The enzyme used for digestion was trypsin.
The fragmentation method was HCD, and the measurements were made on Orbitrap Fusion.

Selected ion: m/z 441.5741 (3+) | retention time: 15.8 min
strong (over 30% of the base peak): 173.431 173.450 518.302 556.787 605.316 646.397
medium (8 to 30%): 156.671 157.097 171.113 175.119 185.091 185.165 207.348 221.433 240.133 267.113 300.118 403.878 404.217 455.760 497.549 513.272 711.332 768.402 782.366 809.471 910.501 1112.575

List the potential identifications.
{"LPSDTYKSQKR": "firm"}

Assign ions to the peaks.
175.12 (y1 +R), 518.30 (y4 +SQK), 646.40 (y5 +K), 809.47 (y6 +Y), 910.50 (y7 +T), 455.76 (y7^2+), 513.27 (y8^2+ +D), 1112.58 (y9 +S), 556.79 (y9^2+), 605.32 (y10^2+ +P), 403.88 (y10^3+), 157.10 (internal-PS-CO), 185.09 (internal-PS), 300.12 (internal-PSD)